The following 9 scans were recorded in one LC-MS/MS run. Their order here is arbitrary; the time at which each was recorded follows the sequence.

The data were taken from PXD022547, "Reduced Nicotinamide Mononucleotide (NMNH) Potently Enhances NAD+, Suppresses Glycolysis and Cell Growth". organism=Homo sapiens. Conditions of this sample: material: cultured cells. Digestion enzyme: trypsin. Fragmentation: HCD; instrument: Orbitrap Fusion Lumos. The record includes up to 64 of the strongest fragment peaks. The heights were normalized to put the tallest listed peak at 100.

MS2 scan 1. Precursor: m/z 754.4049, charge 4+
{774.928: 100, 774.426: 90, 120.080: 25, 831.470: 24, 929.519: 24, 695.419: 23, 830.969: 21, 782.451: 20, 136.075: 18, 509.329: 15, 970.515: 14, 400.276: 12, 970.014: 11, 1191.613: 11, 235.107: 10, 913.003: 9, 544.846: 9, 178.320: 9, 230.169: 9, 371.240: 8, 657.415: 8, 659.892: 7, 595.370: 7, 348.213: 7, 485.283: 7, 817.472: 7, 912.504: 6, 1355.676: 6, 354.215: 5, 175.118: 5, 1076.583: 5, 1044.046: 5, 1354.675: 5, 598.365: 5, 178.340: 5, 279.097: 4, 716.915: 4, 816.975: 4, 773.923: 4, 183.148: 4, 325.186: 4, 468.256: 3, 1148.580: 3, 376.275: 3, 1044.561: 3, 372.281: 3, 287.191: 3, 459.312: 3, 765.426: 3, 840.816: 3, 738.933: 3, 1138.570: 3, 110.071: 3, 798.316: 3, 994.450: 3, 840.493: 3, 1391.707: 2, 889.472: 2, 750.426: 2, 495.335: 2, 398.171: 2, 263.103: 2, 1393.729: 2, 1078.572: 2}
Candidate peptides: {"(+229.16)-GLPYK(+229.16)ATENDIYN(+0.98)FFSPLNPVR": "99%"}
Assignments: y1+ (175.12), y3+ (371.24), y4+ (485.28), y5+ (598.37), y6+ (695.42), y6++ (348.21), y7+ (782.45), y8+ (929.52), y9+ (1076.58), y10+ (1191.61), y11+ (1354.68), b1+ (287.19), b2+ (400.28), b5++ (509.33), b6++ (544.85), b7++ (595.37), b8++ (659.89), b9++ (716.92), b10++ (774.43), b11++ (830.97), b12++ (912.50), b13++ (970.01), y3-NH3+ (354.22), y4-NH3+ (468.26), y7-NH3+ (765.43), a2+ (372.28), int FS (235.11), int N(+0.98)F (263.10), int YN(+0.98) (279.10), int PLN (325.19), Imm-F (120.08), Imm-Y (136.08), tag ion (230.17), b10++ M+1 (774.93), b11++ M+1 (831.47), b12++ M+1 (913.00), b13++ M+1 (970.52), y11+ M+1 (1355.68)
Retention time: 87.6 min

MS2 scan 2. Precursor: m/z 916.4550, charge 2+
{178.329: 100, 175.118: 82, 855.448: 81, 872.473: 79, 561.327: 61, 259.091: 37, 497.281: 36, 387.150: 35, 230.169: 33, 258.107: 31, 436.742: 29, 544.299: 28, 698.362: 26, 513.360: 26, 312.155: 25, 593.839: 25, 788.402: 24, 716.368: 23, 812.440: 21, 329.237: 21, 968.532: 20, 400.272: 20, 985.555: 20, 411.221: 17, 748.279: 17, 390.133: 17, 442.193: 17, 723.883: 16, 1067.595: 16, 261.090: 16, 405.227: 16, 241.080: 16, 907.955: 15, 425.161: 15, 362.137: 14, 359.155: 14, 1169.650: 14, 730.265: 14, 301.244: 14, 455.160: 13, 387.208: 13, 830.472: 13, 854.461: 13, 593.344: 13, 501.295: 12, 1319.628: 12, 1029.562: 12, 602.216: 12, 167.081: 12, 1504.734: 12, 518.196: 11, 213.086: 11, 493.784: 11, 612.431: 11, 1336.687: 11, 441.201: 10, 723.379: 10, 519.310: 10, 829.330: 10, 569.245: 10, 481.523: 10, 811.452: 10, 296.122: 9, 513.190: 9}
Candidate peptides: {"GAEEMETVIPVDVMRR": "99%"}
Assignments: y1+ (175.12), y4+ (561.33), y7+ (872.47), y8+ (985.56), y10++ (593.34), y12++ (723.38), b3+ (258.11), b4+ (387.15), b7+ (748.28), y4-NH3+ (544.30), y7-H2O+ (854.46), y7-NH3+ (855.45), y8-NH3+ (968.53), y9-NH3+ (1067.60), b7-H2O+ (730.27), b8-H2O+ (829.33), a4+ (359.16), int PVD (312.16), int MET (362.14), int EEM (390.13), int PVDV (411.22), int PVDVMR (698.36), y12++ M+1 (723.88)
Retention time: 58.1 min

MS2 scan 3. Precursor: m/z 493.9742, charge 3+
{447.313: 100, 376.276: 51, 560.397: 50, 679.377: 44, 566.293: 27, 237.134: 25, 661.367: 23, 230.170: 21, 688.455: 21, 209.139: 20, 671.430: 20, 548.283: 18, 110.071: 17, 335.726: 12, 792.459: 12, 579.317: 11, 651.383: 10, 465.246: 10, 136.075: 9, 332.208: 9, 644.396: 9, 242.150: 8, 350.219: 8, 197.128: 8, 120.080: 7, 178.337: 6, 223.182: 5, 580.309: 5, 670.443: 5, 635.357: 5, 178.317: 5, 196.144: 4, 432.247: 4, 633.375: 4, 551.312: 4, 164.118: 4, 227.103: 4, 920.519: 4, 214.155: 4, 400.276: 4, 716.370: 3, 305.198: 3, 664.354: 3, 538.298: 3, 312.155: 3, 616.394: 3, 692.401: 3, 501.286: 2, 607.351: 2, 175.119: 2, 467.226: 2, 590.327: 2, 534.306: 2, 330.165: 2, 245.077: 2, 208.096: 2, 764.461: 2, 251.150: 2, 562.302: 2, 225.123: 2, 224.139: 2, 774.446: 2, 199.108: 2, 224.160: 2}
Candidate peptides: {"HVLDTLIQLAK(+229.16)": "99%"}
Assignments: y1+ (376.28), y2+ (447.31), y2++ (224.16), y3+ (560.40), y4+ (688.46), b2+ (237.13), b3+ (350.22), b4+ (465.25), b5+ (566.29), b6+ (679.38), b7+ (792.46), b8+ (920.52), y4-H2O+ (670.44), y4-NH3+ (671.43), b3-H2O+ (332.21), b5-H2O+ (548.28), b6-H2O+ (661.37), b7-H2O+ (774.45), a2+ (209.14), a5+ (538.30), a6+ (651.38), a7+ (764.46), int IQ-CO (214.16), int IQ (242.15), int LDT-H2O (312.16), int LDT (330.17), Imm-H (110.07), tag ion (230.17)
Retention time: 72.1 min

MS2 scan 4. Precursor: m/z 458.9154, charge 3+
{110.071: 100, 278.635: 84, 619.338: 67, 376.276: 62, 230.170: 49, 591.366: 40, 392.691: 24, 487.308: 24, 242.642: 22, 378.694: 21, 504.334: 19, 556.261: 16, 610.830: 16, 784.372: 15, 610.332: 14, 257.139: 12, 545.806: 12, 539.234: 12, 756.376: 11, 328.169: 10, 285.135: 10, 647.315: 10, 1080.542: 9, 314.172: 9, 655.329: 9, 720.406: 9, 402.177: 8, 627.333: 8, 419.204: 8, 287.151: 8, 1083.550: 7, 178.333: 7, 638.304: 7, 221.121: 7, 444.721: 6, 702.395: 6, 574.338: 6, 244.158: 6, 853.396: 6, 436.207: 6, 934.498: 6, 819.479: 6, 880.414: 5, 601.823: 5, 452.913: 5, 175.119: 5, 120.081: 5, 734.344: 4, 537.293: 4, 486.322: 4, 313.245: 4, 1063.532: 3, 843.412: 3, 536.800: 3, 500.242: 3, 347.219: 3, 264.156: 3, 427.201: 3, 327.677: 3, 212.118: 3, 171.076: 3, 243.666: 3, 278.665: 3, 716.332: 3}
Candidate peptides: {"HFRDVESQK(+229.16)": "99%"}
Assignments: y1+ (376.28), y2+ (504.33), y3+ (591.37), y4+ (720.41), y5+ (819.48), y6+ (934.50), y7++ (545.81), y8++ (619.34), b2+ (285.14), b3++ (221.12), b4+ (556.26), b4++ (278.64), b5+ (655.33), b5++ (328.17), b6+ (784.37), b6++ (392.69), b7++ (436.21), b8++ (500.24), y2-H2O+ (486.32), y2-NH3+ (487.31), y2-NH3++ (244.16), y3-NH3+ (574.34), y4-H2O+ (702.40), y7-H2O++ (536.80), y7-NH3++ (537.29), y8-H2O++ (610.33), y8-NH3++ (610.83), b3-H2O++ (212.12), b4-NH3+ (539.23), b5-NH3+ (638.30), b7-H2O+ (853.40), b7-H2O++ (427.20), a2+ (257.14), a5+ (627.33), a6+ (756.38), precursor-H2O+++ (452.91), int FRD (419.20), Imm-H (110.07), Imm-F (120.08), tag ion (230.17)
Retention time: 19.2 min

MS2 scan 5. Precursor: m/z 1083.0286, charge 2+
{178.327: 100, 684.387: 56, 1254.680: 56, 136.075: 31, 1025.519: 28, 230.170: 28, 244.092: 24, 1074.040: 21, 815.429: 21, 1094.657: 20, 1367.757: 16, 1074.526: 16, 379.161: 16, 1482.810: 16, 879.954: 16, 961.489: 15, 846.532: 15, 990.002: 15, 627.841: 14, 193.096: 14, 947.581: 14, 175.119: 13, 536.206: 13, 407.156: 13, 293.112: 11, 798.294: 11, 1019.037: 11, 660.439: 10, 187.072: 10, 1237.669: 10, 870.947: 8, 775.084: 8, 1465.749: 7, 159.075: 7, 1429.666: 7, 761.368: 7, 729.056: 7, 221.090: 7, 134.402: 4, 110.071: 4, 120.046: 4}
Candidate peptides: {"DAGYEFDIC(+57.02)FTSVQK(+229.16)R": "99%"}
Assignments: y1+ (175.12), y3+ (660.44), y5+ (846.53), y6+ (947.58), y7+ (1094.66), y8+ (1254.68), y8++ (627.84), y9+ (1367.76), y9++ (684.39), y10+ (1482.81), y11++ (815.43), y12++ (879.95), y13++ (961.49), y14++ (990.00), y15++ (1025.52), b2+ (187.07), b3+ (244.09), b4+ (407.16), b5+ (536.21), b7+ (798.29), y8-NH3+ (1237.67), y10-NH3+ (1465.75), y12-H2O++ (870.95), a2+ (159.08), a4+ (379.16), precursor-H2O++ (1074.04), precursor-NH3++ (1074.53), int GY-CO (193.10), int GY (221.09), int YE (293.11), Imm-Y (136.08), tag ion (230.17)
Retention time: 67.9 min

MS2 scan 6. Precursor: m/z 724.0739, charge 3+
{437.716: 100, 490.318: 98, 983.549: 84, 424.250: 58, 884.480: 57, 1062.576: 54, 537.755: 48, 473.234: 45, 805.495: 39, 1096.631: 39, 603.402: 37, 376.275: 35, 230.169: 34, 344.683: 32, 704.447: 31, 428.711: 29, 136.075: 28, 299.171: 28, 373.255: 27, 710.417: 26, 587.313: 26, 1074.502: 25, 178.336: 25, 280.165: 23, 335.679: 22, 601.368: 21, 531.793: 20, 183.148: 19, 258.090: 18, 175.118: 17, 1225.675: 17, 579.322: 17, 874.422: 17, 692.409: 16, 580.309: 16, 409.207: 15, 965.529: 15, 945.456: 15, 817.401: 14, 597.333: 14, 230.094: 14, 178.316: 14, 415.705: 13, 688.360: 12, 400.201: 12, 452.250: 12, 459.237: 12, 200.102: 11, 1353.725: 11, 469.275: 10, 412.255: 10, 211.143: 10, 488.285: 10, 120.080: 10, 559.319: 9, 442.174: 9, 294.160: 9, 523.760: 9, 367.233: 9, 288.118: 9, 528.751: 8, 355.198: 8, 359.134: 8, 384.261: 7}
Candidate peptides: {"QAVLGAGLPISTPC(+57.02)TTINK(+229.16)": "99%"}
Assignments: y1+ (376.28), y2+ (490.32), y3+ (603.40), y4+ (704.45), y5+ (805.50), y6+ (965.53), y7+ (1062.58), y7++ (531.79), b2+ (200.10), b3+ (299.17), b4+ (412.26), b5+ (469.28), b7+ (597.33), b8+ (710.42), b5-NH3+ (452.25), b7-H2O+ (579.32), b7-NH3+ (580.31), b8-H2O+ (692.41), a4+ (384.26), int TPC(+57.02) (359.13), tag ion (230.17)
Retention time: 69.5 min

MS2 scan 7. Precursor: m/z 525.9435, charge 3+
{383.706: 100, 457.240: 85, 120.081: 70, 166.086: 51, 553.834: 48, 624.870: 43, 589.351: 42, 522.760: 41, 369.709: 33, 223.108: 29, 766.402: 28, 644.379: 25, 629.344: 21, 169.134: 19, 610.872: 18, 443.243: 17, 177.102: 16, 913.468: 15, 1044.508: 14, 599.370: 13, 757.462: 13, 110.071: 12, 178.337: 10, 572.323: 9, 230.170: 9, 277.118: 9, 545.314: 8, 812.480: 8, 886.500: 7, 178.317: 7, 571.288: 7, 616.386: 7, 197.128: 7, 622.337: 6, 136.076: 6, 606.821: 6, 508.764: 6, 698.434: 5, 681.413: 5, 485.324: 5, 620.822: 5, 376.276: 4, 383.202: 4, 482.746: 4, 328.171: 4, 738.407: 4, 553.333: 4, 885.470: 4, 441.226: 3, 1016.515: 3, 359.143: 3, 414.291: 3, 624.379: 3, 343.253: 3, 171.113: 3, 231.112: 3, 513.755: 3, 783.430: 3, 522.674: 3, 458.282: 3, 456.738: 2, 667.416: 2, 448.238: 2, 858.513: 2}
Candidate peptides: {"(+229.16)-LNDGHFMPVLGF": "99%"}
Assignments: y1+ (166.09), y2+ (223.11), b1+ (343.25), b3+ (572.32), b4+ (629.34), b5+ (766.40), b5++ (383.71), b6+ (913.47), b6++ (457.24), b7+ (1044.51), b7++ (522.76), b8++ (571.29), b9++ (620.82), b6-H2O++ (448.24), b7-H2O++ (513.76), a5+ (738.41), a7+ (1016.52), int PV-CO (169.13), int LG (171.11), int PV (197.13), int MPV (328.17), Imm-H (110.07), Imm-F (120.08), tag ion (230.17)
Retention time: 91.7 min

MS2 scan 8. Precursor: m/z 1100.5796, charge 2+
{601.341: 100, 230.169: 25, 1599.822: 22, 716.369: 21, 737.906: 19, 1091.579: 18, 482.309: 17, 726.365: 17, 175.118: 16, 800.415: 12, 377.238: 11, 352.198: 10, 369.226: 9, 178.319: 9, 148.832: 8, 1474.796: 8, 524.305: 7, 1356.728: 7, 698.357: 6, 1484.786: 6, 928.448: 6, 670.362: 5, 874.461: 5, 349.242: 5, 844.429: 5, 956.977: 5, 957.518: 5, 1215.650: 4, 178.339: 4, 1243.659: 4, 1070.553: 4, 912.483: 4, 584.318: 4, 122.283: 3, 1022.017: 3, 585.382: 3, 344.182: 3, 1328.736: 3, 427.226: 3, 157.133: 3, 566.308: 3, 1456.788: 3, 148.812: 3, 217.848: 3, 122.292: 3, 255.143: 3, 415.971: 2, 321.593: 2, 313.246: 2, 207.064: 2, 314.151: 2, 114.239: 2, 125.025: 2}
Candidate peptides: {"(+229.16)-FFSDC(+57.02)K(+229.16)IQN(+0.98)GAQGIR": "99%"}
Assignments: y1+ (175.12), y6+ (601.34), y7+ (716.37), y8+ (844.43), y9+ (957.52), y11+ (1474.80), y11++ (737.91), y14++ (912.48), b1+ (377.24), b2+ (524.31), b4+ (726.37), b6+ (1243.66), b7+ (1356.73), b8+ (1484.79), b9+ (1599.82), b9++ (800.42), b13++ (956.98), y6-NH3+ (584.32), b7-NH3++ (670.36), a1+ (349.24), a7+ (1328.74), precursor-H2O++ (1091.58), tag ion (230.17)
Retention time: 55.3 min

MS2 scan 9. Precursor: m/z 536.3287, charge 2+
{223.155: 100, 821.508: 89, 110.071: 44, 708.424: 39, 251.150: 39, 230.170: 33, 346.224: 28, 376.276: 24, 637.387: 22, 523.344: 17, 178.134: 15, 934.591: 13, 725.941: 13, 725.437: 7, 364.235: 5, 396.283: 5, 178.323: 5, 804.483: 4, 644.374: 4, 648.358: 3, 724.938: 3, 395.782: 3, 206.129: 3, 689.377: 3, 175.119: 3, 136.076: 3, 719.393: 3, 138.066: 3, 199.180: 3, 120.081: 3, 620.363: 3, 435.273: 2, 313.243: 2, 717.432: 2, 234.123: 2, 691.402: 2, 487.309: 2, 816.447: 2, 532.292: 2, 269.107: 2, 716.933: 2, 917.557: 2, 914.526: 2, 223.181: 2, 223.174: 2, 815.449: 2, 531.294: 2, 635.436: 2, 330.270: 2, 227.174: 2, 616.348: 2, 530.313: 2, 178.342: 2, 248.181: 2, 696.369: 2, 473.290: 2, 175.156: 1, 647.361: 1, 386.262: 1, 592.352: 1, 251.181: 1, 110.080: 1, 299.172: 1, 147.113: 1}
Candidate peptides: {"HILANFK(+229.16)": "99%"}
Assignments: y1+ (376.28), y2+ (523.34), y3+ (637.39), y4+ (708.42), y5+ (821.51), y6+ (934.59), b2+ (251.15), b3+ (364.24), b4+ (435.27), y3-NH3+ (620.36), y4-NH3+ (691.40), y5-NH3+ (804.48), b3-H2O+ (346.22), b5-NH3+ (532.29), a2+ (223.16), int IL-CO (199.18), int IL (227.17), int LAN (299.17), Imm-H (110.07), Imm-F (120.08), tag ion (230.17)
Retention time: 33.8 min